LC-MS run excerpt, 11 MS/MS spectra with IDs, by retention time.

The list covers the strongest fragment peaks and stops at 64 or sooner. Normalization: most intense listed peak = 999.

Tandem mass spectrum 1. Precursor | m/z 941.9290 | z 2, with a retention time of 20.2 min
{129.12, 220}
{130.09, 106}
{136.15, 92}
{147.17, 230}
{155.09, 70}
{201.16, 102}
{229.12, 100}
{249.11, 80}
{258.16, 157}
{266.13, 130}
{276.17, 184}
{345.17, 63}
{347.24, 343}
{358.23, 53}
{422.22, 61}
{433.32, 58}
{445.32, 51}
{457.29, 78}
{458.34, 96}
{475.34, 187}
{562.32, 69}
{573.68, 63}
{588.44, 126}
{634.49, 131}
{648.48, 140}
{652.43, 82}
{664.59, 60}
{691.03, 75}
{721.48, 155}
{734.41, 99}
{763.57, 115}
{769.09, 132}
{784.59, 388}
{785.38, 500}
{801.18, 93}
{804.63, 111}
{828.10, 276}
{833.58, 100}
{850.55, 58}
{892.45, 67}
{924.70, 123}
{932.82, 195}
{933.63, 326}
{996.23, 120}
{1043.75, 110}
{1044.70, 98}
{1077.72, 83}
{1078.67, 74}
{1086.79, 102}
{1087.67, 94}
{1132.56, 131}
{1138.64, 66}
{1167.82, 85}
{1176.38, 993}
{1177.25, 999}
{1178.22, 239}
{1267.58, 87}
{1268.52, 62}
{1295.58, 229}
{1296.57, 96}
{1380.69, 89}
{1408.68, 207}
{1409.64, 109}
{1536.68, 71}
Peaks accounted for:
ion	m/z
y1	147.17
y2	276.17
y3	347.24
y4	475.34
y5	588.44
y9	1138.64
y10	1267.58
y10^2	634.49
y12^2	763.57
y13^2	828.10
y14^2	892.45
b2	229.12
b3	358.23
b9	1132.56
b10	1295.58
b10^2	648.48
b11	1408.68
b12	1536.68
b12^2	769.09
b13^2	804.63
y1-H2O	129.12
y2-H2O	258.16
y4-H2O	457.29
y4-NH3	458.34
y6-NH3	734.41
a2	201.16
a11	1380.69
precursor-H2O^2	932.82
imm Y	136.15
y10 iso1	1268.52
b10 iso1	1296.57
b11 iso1	1409.64
Match: VEEEEERCQYLQAEK
Conf.: 0.99
Modified residues: none; Molecular formula: C78H123N21O31S; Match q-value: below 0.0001; Order taken from the database: R7-Q9

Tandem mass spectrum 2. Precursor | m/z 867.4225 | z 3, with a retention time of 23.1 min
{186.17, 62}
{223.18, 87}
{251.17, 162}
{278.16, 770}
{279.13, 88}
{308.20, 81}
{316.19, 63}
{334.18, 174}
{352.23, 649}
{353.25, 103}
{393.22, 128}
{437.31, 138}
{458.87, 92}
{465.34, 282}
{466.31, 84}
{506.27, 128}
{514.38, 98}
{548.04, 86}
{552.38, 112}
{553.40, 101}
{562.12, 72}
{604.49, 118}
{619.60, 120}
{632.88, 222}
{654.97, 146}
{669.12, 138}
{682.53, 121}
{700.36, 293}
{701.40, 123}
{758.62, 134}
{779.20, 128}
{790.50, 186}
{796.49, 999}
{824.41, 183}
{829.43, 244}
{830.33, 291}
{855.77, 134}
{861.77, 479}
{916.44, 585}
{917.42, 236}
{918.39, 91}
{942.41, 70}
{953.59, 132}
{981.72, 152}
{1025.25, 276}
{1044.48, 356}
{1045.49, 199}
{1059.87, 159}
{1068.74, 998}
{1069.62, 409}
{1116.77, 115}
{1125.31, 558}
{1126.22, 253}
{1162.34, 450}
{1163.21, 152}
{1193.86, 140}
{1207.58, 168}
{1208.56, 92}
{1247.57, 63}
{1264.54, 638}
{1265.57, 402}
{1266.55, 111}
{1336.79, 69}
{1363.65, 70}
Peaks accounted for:
ion	m/z
y2	278.16
y3	393.22
y4	506.27
y6	700.36
y7	829.43
y8	916.44
y8^2	458.87
y9	1044.48
y10	1207.58
y10^2	604.49
y11	1264.54
y11^2	632.88
y12	1363.65
y12^2	682.53
y18^2	981.72
y18^3	654.97
y19^2	1025.25
y20^2	1068.74
y21^2	1125.31
y22^2	1193.86
b3	352.23
b4	465.34
b5	552.38
b9	953.59
b12^2	619.60
b13	1336.79
b13^2	669.12
b15^2	779.20
b22^2	1162.34
y11-NH3	1247.57
b3-H2O	334.18
a4	437.31
y22^3 or a8	796.49
b8 or y15^2	824.41
precursor-H2O^3	861.77
b3 iso1	353.25
b4 iso1	466.31
y6 iso1	701.40
y8 iso1	917.42
y9 iso1	1045.49
y10 iso1	1208.56
y11 iso1	1265.57
Match: LTHLSSGKEIGNVGYQSEGHLDCR
Conf.: 0.99
Modified residues: none; Molecular formula: C109H174N34O38S; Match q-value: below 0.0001; Order taken from the database: L1-T2, G7-E9, I10-N12, G19-H20, C23-R24

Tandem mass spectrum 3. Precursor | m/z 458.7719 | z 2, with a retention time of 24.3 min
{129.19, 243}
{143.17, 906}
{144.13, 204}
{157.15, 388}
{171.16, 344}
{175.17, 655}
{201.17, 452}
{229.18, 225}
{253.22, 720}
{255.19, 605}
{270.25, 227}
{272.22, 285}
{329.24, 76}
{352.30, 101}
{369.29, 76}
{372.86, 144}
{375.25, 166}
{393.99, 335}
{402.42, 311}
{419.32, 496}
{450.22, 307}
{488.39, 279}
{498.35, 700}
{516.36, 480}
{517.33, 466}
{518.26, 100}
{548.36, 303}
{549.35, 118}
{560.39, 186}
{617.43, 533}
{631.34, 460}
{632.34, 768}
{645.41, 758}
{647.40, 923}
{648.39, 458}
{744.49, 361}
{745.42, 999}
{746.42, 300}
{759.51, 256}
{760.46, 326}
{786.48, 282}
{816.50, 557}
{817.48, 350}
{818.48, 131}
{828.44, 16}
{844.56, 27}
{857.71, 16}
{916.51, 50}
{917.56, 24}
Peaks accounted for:
ion	m/z
y1	175.17
y2	272.22
y3	419.32
y4	548.36
y5	647.40
y6^2	402.42
b2	270.25
b3	369.29
b4	498.35
b5	645.41
y1-H2O	157.15
y6-NH3	786.48
b2-NH3	253.22
b3-NH3	352.30
y4 iso1	549.35
y5 iso1	648.39
Match: LRVEFPR
Conf.: 0.90
Modified residues: none; Molecular formula: C42H69N13O10; Order taken from the database: none

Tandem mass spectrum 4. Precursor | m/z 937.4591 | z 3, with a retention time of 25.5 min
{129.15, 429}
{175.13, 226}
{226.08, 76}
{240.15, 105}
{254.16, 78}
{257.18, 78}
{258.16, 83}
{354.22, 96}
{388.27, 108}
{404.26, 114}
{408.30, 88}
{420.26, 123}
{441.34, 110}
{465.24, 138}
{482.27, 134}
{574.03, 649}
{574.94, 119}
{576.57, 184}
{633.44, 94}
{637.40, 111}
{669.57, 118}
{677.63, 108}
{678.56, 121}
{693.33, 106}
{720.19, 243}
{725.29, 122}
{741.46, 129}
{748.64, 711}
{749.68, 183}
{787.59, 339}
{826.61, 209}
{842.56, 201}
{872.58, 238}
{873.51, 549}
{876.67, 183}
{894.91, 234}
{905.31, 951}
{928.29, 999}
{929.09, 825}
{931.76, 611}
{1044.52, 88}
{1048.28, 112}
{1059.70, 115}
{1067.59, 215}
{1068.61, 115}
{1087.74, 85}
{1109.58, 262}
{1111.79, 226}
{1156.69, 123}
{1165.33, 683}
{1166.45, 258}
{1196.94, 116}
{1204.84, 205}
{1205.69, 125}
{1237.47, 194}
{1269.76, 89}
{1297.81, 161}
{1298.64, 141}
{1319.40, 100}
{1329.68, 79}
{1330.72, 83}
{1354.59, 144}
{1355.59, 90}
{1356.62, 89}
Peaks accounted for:
ion	m/z
y1	175.13
y3	441.34
y5	725.29
y8	1067.59
y10	1329.68
y12^2	787.59
y17^2	1044.52
y20^2	1165.33
y24^3	894.91
b4	354.22
b5	482.27
b12	1109.58
b13	1237.47
b15^2	741.46
b17^2	872.58
y13-H2O^2	842.56
b5-NH3	465.24
precursor-H2O^3	931.76
y8 iso1	1068.61
Match: KGPAQPGSADAEKPFYVNVEFHHER
Conf.: 0.99
Modified residues: none; Molecular formula: C126H184N36O38; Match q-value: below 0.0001; Order taken from the database: G2-A4, P6-S8, A9-E12, P14-F15, Y16-V17, N18-E20, F21-H22, H23-E24

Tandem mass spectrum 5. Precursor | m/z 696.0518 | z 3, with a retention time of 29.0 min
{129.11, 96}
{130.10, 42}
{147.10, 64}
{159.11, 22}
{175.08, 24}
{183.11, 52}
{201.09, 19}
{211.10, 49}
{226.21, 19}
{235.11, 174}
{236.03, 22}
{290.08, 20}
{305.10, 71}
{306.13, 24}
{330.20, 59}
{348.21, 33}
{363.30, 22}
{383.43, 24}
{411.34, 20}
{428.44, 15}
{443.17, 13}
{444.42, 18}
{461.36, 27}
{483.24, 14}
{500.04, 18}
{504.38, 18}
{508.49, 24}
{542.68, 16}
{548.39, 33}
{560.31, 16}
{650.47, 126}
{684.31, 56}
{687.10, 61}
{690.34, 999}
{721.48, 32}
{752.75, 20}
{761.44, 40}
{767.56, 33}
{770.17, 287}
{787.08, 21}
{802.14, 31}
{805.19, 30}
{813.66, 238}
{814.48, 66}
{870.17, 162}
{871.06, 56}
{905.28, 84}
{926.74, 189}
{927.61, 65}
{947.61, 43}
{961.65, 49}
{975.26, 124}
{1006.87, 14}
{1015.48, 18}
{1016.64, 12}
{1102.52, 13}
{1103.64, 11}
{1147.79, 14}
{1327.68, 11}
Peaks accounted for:
ion	m/z
y1	147.10
y10^2	508.49
y11	1102.52
y13	1327.68
y15^2	721.48
y16^2	770.17
y17^2	813.66
y18^2	870.17
y19^2	926.74
y20^2	975.26
y20^3	650.47
b2	235.11
b3	348.21
b4	461.36
b5	548.39
y1-H2O	129.11
b19-H2O^2	905.28
b20-H2O^2	961.65
precursor-H2O^3	690.34
y11 iso1	1103.64
Match: HPLLSPGGPQSPLRGSTGSLK
Conf.: 0.99
Modified residues: none; Molecular formula: C91H152N28O28; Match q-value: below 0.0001; Order taken from the database: P9-Q10, P12-L20

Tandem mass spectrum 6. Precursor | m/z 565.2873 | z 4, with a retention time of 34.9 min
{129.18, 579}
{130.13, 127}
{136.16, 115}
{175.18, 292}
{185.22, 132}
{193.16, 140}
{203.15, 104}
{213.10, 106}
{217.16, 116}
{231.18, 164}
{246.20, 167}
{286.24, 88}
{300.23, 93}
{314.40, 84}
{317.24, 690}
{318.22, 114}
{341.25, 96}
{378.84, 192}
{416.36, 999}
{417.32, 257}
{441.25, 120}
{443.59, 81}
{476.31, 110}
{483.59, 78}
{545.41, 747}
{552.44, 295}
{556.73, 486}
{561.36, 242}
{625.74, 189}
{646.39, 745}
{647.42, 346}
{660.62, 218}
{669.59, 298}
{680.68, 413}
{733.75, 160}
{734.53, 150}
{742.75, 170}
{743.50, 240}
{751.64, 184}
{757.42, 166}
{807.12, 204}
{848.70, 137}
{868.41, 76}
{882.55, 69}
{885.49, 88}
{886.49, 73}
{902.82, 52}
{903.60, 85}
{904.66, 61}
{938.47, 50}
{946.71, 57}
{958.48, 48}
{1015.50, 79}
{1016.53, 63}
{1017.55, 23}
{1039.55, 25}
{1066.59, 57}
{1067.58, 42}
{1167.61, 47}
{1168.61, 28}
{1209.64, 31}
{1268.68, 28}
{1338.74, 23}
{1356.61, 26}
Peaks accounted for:
ion	m/z
y1	175.18
y2	246.20
y3	317.24
y4	416.36
y5	545.41
y6	646.39
y8	903.60
b4	476.31
b9	1066.59
b10	1167.61
b11	1268.68
b13^2	742.75
b14^2	807.12
y3-NH3	300.23
y7-NH3	757.42
y8-H2O	885.49
b12-NH3	1338.74
b12-H2O^2	669.59
b15-H2O^2	848.70
y4 iso1	417.32
y6 iso1	647.42
y8 iso1	904.66
b9 iso1	1067.58
b10 iso1	1168.61
Match: KFSLKEFGETTSEQTEVAAR
Conf.: 0.99
Modified residues: none; Molecular formula: C98H156N26O35; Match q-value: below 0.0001; Order taken from the database: K1-L4, K5-E9

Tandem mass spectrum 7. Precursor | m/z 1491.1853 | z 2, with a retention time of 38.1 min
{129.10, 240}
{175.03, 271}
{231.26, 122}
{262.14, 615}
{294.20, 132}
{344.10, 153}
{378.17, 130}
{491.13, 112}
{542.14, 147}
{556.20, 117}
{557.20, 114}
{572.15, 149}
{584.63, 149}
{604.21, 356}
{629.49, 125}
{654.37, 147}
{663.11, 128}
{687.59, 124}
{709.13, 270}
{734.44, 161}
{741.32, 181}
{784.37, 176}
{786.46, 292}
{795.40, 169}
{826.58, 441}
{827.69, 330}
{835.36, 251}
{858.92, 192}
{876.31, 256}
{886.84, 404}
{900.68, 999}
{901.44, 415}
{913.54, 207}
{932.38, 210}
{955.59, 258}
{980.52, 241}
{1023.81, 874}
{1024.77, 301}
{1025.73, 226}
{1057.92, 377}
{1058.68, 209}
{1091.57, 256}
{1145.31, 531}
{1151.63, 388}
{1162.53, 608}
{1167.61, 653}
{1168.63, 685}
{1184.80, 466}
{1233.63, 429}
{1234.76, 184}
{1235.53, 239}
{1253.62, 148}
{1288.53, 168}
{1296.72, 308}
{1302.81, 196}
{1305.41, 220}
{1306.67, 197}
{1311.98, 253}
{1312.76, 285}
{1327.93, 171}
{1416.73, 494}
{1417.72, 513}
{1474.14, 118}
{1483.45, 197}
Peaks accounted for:
ion	m/z
y1	175.03
y2	262.14
y5	604.21
y6	741.32
y10	1167.61
b2	231.26
b3	344.10
b4	491.13
b7	835.36
b9	1091.57
b10	1162.53
Match: TELFSQEQQAPDPSQGAPNTNHNLDSR
Conf.: 0.90
Modified residues: none; Molecular formula: C123H189N39O48; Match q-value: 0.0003; Order taken from the database: T1-E2, S5-E7, P11-A17, P18-N21, N23-D25

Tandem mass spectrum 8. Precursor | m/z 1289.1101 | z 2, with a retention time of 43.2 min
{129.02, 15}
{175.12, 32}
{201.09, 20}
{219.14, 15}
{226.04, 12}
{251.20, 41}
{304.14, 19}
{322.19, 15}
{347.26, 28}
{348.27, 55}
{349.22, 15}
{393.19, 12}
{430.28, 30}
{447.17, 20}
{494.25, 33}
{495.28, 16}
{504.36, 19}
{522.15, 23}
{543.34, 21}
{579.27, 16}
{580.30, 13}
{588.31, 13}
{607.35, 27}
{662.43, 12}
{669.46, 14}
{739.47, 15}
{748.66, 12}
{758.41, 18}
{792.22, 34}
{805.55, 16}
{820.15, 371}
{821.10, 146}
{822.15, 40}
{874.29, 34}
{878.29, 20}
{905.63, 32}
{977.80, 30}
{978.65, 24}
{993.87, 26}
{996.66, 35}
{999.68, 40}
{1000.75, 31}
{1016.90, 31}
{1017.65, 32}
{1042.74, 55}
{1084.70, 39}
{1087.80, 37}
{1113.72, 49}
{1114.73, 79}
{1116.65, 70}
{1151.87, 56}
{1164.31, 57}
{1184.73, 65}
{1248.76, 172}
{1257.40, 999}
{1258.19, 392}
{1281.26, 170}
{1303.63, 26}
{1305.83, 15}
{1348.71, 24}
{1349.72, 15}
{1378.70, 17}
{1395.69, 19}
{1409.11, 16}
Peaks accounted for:
ion	m/z
y3	347.26
y5	607.35
y20^2	1164.31
b2	251.20
b5	522.15
b8	905.63
b12	1395.69
b11-H2O	1248.76
Match: HLAAENRLTEMETMQSQLM(+15.99)AEK
Conf.: 0.95
Modified residues: oxidation on M19; Molecular formula: C105H177N31O38S3; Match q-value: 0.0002; Order taken from the database: H1-L2, A3-E5, N6-L8, T9-E12, T13-Q17, L18-M19, A20-K22

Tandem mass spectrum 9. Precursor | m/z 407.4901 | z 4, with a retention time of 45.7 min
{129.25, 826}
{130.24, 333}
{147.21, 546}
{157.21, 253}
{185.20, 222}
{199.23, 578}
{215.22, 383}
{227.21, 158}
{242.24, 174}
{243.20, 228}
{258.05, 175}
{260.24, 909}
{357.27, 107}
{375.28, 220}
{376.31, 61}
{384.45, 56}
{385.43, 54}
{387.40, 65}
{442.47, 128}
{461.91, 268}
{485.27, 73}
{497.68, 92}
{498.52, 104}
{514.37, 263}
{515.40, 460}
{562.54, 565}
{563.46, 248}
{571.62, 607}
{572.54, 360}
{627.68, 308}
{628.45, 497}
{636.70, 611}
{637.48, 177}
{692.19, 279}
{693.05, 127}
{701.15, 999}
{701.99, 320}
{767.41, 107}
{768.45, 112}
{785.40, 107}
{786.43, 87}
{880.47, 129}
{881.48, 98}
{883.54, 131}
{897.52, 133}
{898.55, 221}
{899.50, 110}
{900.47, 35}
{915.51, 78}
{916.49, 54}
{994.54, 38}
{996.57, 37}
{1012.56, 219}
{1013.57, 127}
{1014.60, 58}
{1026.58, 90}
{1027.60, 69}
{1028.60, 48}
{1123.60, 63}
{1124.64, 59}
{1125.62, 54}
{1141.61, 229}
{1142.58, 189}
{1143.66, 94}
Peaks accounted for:
ion	m/z
y1	147.21
y2	260.24
y3	375.28
y8^2	515.40
y9^2	571.62
y10^2	636.70
y11^2	701.15
b2	227.21
b4	485.27
b7	883.54
b7^2	442.47
y1-H2O	129.25
y2-H2O	242.24
y3-H2O	357.27
b8-NH3	994.54
a2	199.23
y3 iso1	376.31
Match: IIEELREQLKDLK
Conf.: 0.99
Modified residues: none; Molecular formula: C72H127N19O23; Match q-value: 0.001; Order taken from the database: R6-E7, Q8-K10

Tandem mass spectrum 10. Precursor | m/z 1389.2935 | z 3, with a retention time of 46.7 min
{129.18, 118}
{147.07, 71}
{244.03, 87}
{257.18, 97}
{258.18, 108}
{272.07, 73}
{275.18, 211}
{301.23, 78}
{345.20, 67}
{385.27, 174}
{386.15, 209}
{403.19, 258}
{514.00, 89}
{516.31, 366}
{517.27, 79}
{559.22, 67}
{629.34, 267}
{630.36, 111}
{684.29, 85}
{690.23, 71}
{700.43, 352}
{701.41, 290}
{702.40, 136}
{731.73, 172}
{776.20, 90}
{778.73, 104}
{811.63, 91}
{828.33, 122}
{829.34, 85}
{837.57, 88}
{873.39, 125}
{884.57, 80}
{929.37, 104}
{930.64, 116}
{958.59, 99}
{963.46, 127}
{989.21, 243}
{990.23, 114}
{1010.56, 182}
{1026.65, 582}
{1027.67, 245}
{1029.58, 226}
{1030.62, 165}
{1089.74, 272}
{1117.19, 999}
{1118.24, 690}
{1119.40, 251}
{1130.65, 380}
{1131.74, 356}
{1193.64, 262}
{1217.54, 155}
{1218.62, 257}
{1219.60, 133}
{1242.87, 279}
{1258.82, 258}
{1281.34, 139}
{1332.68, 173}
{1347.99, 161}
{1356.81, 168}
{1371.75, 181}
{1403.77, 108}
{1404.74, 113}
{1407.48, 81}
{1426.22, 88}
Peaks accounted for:
ion	m/z
y1	147.07
y2	275.18
y3	403.19
y4	516.31
y5	629.34
y6	700.43
y9	1026.65
y9^2	514.00
y12	1356.81
b2	244.03
b8	873.39
b11	1217.54
b26^2	1347.99
y2-H2O	257.18
y2-NH3	258.18
y3-H2O	385.27
y3-NH3	386.15
b6-NH3	684.29
y4 iso1	517.27
y5 iso1	630.36
y9 iso1	1027.67
Match: DQSNKQGDETNSVGEEGTATQDTSSQDSENPTQALLQQK
Conf.: 0.90
Modified residues: none; Molecular formula: C164H265N51O76; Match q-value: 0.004; Order taken from the database: D1-Q2, S3-D8, E9-N11, S12-Q26, S28-N30, P31-Q33

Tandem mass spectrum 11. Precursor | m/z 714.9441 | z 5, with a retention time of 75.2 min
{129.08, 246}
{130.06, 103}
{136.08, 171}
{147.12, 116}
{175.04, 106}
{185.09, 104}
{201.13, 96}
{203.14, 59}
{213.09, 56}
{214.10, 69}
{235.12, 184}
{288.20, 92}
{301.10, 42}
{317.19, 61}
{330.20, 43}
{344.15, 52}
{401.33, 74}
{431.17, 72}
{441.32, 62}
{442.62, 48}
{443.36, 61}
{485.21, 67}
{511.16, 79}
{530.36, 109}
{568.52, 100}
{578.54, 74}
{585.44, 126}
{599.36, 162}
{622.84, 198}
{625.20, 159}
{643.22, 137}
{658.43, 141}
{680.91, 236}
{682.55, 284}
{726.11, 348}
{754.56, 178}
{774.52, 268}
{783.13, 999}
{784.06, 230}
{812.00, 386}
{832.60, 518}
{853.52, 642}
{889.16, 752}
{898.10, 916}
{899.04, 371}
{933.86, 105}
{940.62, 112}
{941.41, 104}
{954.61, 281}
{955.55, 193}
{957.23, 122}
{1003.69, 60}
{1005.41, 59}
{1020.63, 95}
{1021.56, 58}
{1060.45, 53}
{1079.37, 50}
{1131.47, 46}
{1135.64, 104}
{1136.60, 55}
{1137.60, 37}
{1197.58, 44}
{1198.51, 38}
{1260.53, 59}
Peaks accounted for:
ion	m/z
y1	175.04
y2	288.20
y3	401.33
y3^2	201.13
y4	530.36
y5	658.43
y8	1020.63
y9	1135.64
y9^2	568.52
y10^2	625.20
y11^2	682.55
y12^2	726.11
y13^2	783.13
y14^2	832.60
y15^2	889.16
b9	1060.45
b10	1197.58
b11^2	680.91
b12^2	754.56
b13^2	812.00
b15^2	898.10
b16^2	954.61
b10^2 or b15^3	599.36
imm Y	136.08
y8 iso1	1021.56
y9 iso1	1136.60
b10 iso1	1198.51
Match: TREMEQNNGHYFDTAIVNSDLDKAYQELLR
Conf.: 0.99
Modified residues: none; Molecular formula: C153H236N44O53S; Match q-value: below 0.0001; Order taken from the database: T1-G9, T14-A15, K23-Y25

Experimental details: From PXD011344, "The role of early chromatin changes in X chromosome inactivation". Source organism: Mus musculus. Nuclear extracts, anti-FLAG M2 magnetic bead IP, on-bead trypsin/LysC digestion, C18 StageTip desalting; nano-LC on 50 cm C18 column, 100 min gradient, Orbitrap Fusion with HCD fragmentation and ion trap MS2; label-free quantification. The sample: strain: TX1072 female embryonic stem cell line or derived clone; material: embryonic stem cell nuclear extract; extract: anti-FLAG immunoprecipitation, on-bead digest. Cleaved with trypsin. Acquisition details: instrument Orbitrap Fusion, fragmentation HCD. Fragment m/z values are accurate only to about 0.5.